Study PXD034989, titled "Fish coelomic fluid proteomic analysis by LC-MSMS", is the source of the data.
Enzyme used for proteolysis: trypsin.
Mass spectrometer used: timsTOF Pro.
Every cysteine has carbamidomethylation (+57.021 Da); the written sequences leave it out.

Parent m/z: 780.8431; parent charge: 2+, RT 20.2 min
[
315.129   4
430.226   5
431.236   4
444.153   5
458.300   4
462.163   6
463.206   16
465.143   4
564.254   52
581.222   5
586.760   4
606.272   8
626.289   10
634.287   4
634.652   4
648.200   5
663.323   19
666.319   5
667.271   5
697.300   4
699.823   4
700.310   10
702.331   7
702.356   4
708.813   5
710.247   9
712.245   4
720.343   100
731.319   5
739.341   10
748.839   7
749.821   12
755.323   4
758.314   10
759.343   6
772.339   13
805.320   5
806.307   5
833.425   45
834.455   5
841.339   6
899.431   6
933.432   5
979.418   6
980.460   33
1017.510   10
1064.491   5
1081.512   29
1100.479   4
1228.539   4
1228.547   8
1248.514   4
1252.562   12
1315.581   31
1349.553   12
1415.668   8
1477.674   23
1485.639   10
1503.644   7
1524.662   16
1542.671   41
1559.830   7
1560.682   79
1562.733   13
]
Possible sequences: {"GSTSM(+15.99)TM(+15.99)LGVTCQR": 0.99}
Molecular formula: C59H105N19O24S3 | Share of listed intensity explained: 62% | Observed mass: 1559.672 Da | Residues the ladder does not order: C12-R14
Fragment assignments: 463.206: y3, 564.254: y4, 663.323: y5, 720.343: y6, 833.425: y7, 980.460: y8, 1081.512: y9, 1228.547: y10, 1315.581: y11, 708.813: y12++, 1503.644: y13, 581.222: b6, 841.339: b8, 702.331: y6-H2O, 1017.510: y9-CH4SO, 1064.491: y9-NH3, 700.310: y12-NH3++, 1485.639: y13-H2O, 315.129: b4-H2O, 462.163: b5-H2O, 710.247: b7-H2O, 933.432: b10-CH4SO, 979.418: b10-H2O, 748.839: parent-CH4SO++, 1560.682: parent